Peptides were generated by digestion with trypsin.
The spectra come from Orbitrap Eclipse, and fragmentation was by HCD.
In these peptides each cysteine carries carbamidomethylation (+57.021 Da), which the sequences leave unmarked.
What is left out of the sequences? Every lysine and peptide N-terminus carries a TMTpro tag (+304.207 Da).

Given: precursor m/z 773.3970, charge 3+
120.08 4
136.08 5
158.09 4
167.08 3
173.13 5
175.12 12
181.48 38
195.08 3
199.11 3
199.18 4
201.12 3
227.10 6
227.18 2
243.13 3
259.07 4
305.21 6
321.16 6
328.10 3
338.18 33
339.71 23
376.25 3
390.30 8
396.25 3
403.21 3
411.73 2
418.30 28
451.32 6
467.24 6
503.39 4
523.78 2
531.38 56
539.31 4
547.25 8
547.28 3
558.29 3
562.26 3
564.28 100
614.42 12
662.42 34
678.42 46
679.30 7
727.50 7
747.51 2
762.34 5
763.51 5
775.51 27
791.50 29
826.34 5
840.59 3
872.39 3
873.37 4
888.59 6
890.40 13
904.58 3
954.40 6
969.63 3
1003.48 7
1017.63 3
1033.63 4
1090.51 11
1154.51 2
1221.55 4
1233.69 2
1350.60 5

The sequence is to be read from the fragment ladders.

The precursor has m/z 773.3970 and charge 3+, which gives a neutral mass of 2317.169 Da.

y ladder as read from the C-terminus, with water plus a proton (19.018) as the base:
y1 175.12: +156.10 = R
y2 338.18: +163.06 = Y
y4 564.28: +226.10 = possibly E + P (order not shown)
y5 679.30: +115.02 = D
y6 826.34: +147.04 = M(+15.99)
y7 954.40: +128.06 = Q
y9 1154.51: +200.11 = possibly L/I + S, or T + V (order not shown)
Gap from the last y ion to MH+: 1163.67 = an unresolved gap

b series, N-terminal residue first, counted from a proton (1.007):
b1 418.30: +417.29 = L/I with the terminal +304.21
b2 531.38: +113.08 = L/I
b3 678.42: +147.04 = M(+15.99)
b4 791.50: +113.08 = L/I
b5 904.58: +113.08 = L/I
b6 1033.63: +129.05 = E

Joining the ladders at b 1033.63 and y 1154.51: 131.04 = M

These steps get as far as LLM[Oxidation]LLEM[200.11]QM[Oxidation]D[226.10]YR, leaving the gaps open. Mass does not tell L from I, so L stands for either.

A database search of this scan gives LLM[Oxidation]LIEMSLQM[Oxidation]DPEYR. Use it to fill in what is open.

200.11: SL, 200.116 by calculation
226.10: PE, 226.095 by calculation
Its calculated mass is 2317.169 Da, and the precursor gives 2317.169.

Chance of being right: 0.95
Explained peaks: 564.28 y4 | 531.38 b2 | 678.42 b3 | 338.18 y2 | 791.50 b4 | 418.30 b1 | 890.40 y7-CH4SO | 614.42 b3-CH4SO | 175.12 y1 | 1090.51 y9-CH4SO | 547.25 y4-NH3 | 390.30 a1 | 679.30 y5 | 727.50 b4-CH4SO | 1003.48 y8-CH4SO | 305.21 tag ion | 227.10 internal PE | 321.16 y2-NH3 | 954.40 y7 | 173.13 internal SL-CO | 762.34 y6-CH4SO | 1350.60 y11-CH4SO | 136.08 imm Y | 763.51 a4 | 826.34 y6 | 158.09 y1-NH3 | 1033.63 b6 | 1221.55 y10-CH4SO | 199.18 internal LI-CO | 503.39 a2 | 840.59 b5-CH4SO | 243.13 internal IE | 904.58 b5 | 199.11 internal PE-CO | 201.12 internal SL | 969.63 b6-CH4SO | 1154.51 y9 | 227.18 internal LI | 1233.69 b8-H2O